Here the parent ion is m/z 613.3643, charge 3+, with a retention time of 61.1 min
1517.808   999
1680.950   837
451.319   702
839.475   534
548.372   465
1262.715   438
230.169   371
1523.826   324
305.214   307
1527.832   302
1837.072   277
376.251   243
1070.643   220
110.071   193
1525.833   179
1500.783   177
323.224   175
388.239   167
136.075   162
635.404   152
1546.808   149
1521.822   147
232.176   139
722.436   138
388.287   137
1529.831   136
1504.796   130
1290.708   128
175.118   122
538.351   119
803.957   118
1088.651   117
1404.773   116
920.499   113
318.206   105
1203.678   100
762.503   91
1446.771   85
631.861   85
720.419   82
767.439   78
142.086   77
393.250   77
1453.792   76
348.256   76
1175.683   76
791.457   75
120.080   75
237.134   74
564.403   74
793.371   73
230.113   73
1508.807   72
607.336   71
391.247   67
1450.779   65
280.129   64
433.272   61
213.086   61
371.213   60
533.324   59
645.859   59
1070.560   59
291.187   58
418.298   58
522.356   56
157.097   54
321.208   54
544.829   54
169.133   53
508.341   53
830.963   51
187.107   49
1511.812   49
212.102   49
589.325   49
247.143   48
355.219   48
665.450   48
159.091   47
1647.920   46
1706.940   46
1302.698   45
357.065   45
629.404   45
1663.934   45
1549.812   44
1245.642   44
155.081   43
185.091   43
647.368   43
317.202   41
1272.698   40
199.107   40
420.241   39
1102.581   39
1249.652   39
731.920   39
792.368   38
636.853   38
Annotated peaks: y(1) 451.319; y(2) 548.372; y(3) 635.404; y(3)²⁺ 318.206; y(4) 722.436; y(11)²⁺ 731.920; b(1) 376.251; b(3) 629.404; b(9) 1203.678; b(10) 1290.708; b(10)²⁺ 645.859; b(4)-NH3²⁺ 355.219; b(10)-H2O 1272.698; b(10)-H2O²⁺ 636.853; a(1) 348.256; a(9) 1175.683; a(10) 1262.715; imm F 120.080; whole tag 305.214
Possible sequences: {"(+304.21)-APRPFGSVSSPK(+304.21)": "99%"}
Modified residues: a TMTpro tag on the N-terminus and a TMTpro tag on K12; Theoretical neutral mass: 1837.0707 Da; Intensity explained: 25%; Backbone bonds with an ion: 6 of 11; Species: Mus musculus; Observed mass: 1837.071 Da; Order not fixed by the main ion series: P2-R3, P4-V8

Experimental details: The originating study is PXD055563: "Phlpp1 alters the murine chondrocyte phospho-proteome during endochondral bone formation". Taxonomy: Mus musculus. Recorded for this sample: material: chondrocytes; extract: total protein (unenriched); fraction: 03. Peptides were produced with trypsin as the protease. The instrument used was Orbitrap Fusion Lumos.